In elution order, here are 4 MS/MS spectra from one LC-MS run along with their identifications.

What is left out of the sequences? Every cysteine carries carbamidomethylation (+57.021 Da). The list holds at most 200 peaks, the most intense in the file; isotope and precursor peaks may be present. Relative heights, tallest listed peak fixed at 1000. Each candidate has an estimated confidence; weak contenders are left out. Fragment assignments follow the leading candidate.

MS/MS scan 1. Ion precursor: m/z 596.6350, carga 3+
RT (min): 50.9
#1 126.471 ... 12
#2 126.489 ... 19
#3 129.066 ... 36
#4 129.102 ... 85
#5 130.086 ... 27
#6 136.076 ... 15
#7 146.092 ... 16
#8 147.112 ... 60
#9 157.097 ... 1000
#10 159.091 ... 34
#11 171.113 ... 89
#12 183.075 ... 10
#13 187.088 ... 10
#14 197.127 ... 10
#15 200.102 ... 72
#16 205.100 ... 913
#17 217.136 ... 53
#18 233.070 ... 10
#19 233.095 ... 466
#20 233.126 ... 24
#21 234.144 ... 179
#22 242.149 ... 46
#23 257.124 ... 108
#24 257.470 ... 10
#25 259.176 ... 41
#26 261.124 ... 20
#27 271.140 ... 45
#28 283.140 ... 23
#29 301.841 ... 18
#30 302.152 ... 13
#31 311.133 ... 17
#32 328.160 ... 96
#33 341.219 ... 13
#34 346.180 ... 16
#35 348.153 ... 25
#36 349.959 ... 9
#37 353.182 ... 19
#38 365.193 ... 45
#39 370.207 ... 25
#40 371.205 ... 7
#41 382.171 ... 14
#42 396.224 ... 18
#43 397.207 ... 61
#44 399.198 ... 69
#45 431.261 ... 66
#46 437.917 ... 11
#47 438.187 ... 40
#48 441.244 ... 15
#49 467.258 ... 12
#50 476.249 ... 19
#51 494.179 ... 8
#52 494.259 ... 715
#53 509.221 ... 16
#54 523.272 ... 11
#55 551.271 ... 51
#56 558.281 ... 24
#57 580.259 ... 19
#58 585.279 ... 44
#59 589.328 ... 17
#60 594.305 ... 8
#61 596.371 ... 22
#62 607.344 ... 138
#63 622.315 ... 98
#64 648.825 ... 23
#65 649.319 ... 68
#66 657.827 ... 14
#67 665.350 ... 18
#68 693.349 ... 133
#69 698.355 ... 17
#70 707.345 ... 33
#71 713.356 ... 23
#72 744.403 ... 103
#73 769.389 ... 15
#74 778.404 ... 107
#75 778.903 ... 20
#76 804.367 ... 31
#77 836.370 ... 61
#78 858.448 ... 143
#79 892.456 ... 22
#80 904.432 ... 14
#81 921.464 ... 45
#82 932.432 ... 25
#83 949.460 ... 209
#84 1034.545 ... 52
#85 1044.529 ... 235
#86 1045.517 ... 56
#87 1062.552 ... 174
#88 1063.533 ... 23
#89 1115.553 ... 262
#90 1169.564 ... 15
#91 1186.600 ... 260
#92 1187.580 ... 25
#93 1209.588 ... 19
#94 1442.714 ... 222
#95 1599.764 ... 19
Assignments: 129.066 -> int(GA) | 129.102 -> y1-H2O | 130.086 -> y1-NH3 | 136.076 -> imm(Y) | 147.112 -> y1 | 159.091 -> imm(W) | 171.113 -> int(LG) | 200.102 -> int(AQ) | 205.100 -> a2 | 233.095 -> b2 | 233.126 -> int(PY-CO) | 234.144 -> y2 | 242.149 -> int(LGA) | 257.124 -> int(GAQ) | 261.124 -> int(PY) | 271.140 -> int(AQA) | 302.152 -> int(MLG) | 328.160 -> int(GAQA) | 346.180 -> b3 | 348.153 -> int(PYS) | 365.193 -> int(NHL) | 370.207 -> int(LGAQ) | 397.207 -> y3 | 438.187 -> int(WNH) | 476.249 -> y4-H2O | 494.259 -> y4 | 509.221 -> int(AWNH) | 551.271 -> int(WNHL) | 558.281 -> y9^2+ | 589.328 -> y5-H2O | 607.344 -> y5 | 648.825 -> y11-H2O^2+ | 649.319 -> y11-NH3^2+ | 657.827 -> y11^2+ | 693.349 -> y12^2+ | 744.403 -> y6 | 778.404 -> y14^2+ | 778.903 -> y14^2+ isotope | 858.448 -> y7 | 1044.529 -> y8 | 1115.553 -> y9 | 1169.564 -> y10-NH3 | 1186.600 -> y10 | 1442.714 -> y13
Best hit: TMLGAQAAWNHLPYSK, confident, 99%

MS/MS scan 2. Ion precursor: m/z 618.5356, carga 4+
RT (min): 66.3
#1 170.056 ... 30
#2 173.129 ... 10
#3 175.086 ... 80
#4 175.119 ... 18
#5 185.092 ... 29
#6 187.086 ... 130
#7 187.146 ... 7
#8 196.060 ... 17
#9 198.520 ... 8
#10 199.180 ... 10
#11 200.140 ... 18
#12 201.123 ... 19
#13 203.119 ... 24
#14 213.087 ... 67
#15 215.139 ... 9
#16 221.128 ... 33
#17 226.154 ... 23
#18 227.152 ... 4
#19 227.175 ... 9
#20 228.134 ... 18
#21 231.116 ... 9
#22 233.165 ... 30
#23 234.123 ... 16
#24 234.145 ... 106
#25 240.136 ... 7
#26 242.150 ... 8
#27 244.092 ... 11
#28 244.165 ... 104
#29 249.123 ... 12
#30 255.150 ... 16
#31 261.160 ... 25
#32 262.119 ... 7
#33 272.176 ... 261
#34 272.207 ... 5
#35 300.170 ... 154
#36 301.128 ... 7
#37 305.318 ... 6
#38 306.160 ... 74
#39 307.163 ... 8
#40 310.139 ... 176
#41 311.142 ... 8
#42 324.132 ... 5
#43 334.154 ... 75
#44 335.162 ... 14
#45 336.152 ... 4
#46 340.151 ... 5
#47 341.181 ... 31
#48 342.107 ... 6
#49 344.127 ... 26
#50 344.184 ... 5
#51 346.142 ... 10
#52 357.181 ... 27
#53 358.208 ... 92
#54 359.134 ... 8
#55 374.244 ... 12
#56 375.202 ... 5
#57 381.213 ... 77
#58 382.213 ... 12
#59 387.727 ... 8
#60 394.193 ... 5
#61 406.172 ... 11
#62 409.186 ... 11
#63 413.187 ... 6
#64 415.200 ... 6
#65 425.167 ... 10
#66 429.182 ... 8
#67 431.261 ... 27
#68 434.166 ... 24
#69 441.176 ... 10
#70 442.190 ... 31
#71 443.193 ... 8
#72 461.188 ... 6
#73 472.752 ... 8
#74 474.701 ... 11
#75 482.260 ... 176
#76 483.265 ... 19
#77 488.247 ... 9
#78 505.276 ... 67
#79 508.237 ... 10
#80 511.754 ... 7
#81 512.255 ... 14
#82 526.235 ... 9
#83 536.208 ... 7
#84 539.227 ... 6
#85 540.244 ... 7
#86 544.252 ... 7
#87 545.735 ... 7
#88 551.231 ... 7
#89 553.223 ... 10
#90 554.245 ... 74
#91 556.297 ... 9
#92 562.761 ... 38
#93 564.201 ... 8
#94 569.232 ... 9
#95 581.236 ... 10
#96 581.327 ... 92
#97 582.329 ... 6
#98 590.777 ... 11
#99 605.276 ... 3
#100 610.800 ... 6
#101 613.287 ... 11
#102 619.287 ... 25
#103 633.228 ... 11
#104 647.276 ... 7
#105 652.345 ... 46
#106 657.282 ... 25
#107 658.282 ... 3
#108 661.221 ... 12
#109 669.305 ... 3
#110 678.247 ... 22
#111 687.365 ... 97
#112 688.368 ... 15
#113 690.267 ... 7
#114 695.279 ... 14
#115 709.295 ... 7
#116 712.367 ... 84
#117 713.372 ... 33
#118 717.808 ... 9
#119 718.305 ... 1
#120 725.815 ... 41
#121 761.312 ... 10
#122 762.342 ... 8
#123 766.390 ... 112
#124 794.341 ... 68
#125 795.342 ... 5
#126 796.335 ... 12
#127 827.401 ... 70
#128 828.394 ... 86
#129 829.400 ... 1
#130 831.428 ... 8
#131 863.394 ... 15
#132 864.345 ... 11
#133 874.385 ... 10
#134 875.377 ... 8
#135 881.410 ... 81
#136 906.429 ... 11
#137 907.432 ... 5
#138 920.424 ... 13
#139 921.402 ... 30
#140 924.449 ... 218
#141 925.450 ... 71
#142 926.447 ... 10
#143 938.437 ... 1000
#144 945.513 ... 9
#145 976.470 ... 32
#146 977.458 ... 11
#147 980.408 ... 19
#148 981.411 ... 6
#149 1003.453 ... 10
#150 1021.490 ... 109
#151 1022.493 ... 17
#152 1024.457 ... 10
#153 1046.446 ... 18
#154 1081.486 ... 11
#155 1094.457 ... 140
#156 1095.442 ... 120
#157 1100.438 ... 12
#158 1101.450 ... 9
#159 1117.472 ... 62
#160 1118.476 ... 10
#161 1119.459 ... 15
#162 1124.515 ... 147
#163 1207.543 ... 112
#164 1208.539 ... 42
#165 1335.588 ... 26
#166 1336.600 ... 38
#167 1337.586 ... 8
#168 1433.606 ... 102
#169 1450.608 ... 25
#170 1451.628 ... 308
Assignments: 234.145 -> y2 | 306.160 -> a2 | 307.163 -> a2 isotope | 310.139 -> int(DPP) | 311.142 -> int(DPP) isotope | 324.132 -> int(AHD) | 334.154 -> b2 | 336.152 -> int(TFS) | 344.127 -> int(PDM) | 346.142 -> int(DMV) | 381.213 -> y3 | 382.213 -> y3 isotope | 425.167 -> int(DPPD) | 441.176 -> int(PPDM) | 443.193 -> int(PDMV) | 461.188 -> int(AHDH) | 482.260 -> y4 | 483.265 -> y4 isotope | 540.244 -> int(PPDMV) | 581.327 -> y5 | 582.329 -> y5 isotope | 657.282 -> b5 | 658.282 -> b5 isotope | 712.367 -> y6 | 713.372 -> y6 isotope | 725.815 -> b11^2+ | 794.341 -> b6 | 795.342 -> b6 isotope | 827.401 -> y7 | 906.429 -> y8-H2O | 907.432 -> y8-H2O isotope | 924.449 -> y8 | 925.450 -> y8 isotope | 926.447 -> y8 2nd isotope | 980.408 -> b7 | 981.411 -> b7 isotope | 1021.490 -> y9 | 1022.493 -> y9 isotope | 1094.457 -> b8 | 1207.543 -> b9 | 1208.539 -> b9 isotope | 1335.588 -> b10 | 1336.600 -> b10 isotope | 1433.606 -> b11-NH3 | 1450.608 -> b11
Best hit: FWAHDHWNLQDPPDMVTFSK, confident, 99%
Probably mixed in: LWGDNFFNPK (2+), giving 244.165 -> y2 | 300.170 -> b2 | 358.208 -> y3 | 505.276 -> y4 | 652.345 -> y5 | 766.390 -> y6 | 881.410 -> y7 | 938.437 -> y8 | 1124.515 -> y9

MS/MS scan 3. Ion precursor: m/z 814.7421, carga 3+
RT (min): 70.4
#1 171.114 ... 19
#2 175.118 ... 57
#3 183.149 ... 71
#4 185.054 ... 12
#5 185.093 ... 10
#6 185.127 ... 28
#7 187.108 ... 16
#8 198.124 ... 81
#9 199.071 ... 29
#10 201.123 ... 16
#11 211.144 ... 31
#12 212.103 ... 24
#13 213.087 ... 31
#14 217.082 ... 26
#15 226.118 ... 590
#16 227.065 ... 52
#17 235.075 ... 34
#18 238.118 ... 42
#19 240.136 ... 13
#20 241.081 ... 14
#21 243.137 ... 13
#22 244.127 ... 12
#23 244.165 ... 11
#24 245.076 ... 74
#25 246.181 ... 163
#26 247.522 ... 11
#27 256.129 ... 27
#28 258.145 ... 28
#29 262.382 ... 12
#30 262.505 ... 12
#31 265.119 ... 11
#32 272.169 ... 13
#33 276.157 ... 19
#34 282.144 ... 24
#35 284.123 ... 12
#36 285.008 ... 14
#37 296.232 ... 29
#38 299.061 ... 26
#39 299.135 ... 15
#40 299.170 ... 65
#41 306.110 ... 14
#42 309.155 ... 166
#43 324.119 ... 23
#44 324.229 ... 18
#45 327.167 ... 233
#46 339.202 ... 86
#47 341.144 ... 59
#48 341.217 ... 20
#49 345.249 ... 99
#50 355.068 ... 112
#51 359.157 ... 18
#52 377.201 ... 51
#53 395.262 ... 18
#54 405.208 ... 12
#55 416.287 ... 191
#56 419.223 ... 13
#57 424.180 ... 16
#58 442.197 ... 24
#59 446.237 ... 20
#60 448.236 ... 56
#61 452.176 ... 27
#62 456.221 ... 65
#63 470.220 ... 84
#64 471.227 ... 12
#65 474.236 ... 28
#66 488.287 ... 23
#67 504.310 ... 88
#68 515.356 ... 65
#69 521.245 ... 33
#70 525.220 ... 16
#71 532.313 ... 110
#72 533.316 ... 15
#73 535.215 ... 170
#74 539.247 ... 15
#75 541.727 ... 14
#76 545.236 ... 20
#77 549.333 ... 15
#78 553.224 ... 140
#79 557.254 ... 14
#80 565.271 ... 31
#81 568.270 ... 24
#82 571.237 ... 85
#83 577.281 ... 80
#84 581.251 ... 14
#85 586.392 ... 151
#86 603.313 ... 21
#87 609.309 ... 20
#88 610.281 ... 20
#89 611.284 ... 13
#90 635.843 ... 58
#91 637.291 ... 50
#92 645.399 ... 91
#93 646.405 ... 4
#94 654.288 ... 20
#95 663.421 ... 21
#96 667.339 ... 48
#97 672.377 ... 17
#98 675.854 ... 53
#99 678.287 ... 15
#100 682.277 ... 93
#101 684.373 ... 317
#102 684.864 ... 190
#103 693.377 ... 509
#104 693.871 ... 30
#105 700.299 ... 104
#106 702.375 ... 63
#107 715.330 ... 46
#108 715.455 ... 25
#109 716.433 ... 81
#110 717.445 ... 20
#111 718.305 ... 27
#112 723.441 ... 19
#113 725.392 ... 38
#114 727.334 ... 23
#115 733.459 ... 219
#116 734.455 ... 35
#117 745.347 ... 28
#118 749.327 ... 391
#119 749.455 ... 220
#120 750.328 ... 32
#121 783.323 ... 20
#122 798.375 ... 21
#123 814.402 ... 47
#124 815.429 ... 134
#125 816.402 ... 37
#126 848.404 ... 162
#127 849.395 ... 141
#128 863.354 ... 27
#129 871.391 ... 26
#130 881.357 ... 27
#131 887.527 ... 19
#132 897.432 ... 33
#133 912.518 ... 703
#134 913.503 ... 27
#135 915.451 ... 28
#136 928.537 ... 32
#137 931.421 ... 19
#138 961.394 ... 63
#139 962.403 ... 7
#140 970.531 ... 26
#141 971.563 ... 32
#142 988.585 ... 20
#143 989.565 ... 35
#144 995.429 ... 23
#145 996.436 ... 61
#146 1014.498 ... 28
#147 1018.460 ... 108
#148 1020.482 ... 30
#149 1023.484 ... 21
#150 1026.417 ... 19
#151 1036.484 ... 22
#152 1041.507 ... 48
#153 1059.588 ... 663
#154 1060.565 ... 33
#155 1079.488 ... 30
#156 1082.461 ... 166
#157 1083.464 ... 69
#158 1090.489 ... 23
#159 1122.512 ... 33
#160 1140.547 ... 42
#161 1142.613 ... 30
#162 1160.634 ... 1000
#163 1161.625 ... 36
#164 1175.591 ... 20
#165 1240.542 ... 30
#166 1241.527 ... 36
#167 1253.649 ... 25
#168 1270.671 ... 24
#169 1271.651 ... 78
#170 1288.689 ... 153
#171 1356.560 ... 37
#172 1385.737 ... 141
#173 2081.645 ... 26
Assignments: 198.124 -> a2 | 226.118 -> b2 | 238.118 -> int(PGT-H2O) | 256.129 -> int(PGT) | 258.145 -> y2-H2O | 276.157 -> y2 | 306.110 -> int(ASM[Oxidation]) | 324.229 -> int(LPI) | 327.167 -> int(APGT) | 339.202 -> b3 | 377.201 -> y3 | 395.262 -> int(PIIA) | 419.223 -> b4-NH3 | 448.236 -> y4 | 470.220 -> int(PGTVD) | 471.227 -> int(PGTVD) isotope | 532.313 -> b5-NH3 | 533.316 -> b5-NH3 isotope | 541.727 -> y10^2+ | 549.333 -> b5 | 557.254 -> int(PGTVDS) | 577.281 -> y5 | 645.399 -> b6-NH3 | 646.405 -> b6-NH3 isotope | 678.287 -> y13^2+ | 715.455 -> b7-H2O | 716.433 -> b7-NH3 | 733.459 -> b7 | 749.327 -> y7 | 750.328 -> y7 isotope | 848.404 -> y8 | 887.527 -> b9 | 971.563 -> b10-NH3 | 988.585 -> b10 | 995.429 -> y9 | 1018.460 -> y10-CH4SO | 1082.461 -> y10 | 1083.464 -> y10 isotope | 1240.542 -> y12
Best hit: QPLPIIAPGTVDSASM[Oxidation]VGDEATEK, probable, 90%

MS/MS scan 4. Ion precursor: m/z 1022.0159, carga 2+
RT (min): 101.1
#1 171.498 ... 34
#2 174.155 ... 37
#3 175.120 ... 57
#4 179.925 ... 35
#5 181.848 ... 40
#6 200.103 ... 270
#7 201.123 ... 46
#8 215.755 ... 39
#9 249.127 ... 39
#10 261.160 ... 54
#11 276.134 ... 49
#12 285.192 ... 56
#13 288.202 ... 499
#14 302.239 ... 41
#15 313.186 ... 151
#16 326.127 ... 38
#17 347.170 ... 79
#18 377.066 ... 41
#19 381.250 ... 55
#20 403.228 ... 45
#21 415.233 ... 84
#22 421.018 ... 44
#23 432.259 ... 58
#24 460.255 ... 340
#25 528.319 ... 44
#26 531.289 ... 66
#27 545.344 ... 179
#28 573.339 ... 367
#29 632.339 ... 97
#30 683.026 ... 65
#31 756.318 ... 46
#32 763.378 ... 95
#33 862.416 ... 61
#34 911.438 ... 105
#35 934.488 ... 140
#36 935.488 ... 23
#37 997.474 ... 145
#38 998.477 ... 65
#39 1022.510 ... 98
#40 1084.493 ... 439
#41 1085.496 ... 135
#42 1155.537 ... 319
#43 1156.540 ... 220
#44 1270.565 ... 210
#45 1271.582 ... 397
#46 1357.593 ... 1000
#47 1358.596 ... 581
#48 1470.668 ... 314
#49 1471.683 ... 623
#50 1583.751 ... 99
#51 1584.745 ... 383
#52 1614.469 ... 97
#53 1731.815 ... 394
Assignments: 175.120 -> y1 | 200.103 -> b3 | 201.123 -> int(LS) | 261.160 -> int(IF) | 285.192 -> a4 | 288.202 -> y2 | 313.186 -> b4 | 403.228 -> y3 | 432.259 -> a5 | 460.255 -> b5 | 531.289 -> y5 | 545.344 -> a6 | 573.339 -> b6 | 632.339 -> y6 | 763.378 -> y7 | 997.474 -> y9 | 998.477 -> y9 isotope | 1084.493 -> y10 | 1085.496 -> y10 isotope | 1155.537 -> y11 | 1156.540 -> y11 isotope | 1270.565 -> y12 | 1357.593 -> y13 | 1358.596 -> y13 isotope | 1470.668 -> y14 | 1583.751 -> y15
Best hit: GAAIFLLSDASSFMTGADLR, confident, 99%

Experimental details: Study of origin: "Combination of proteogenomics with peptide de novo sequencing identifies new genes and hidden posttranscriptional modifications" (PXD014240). Species: Sordaria macrospora. Enzymatic digestion was performed using trypsin.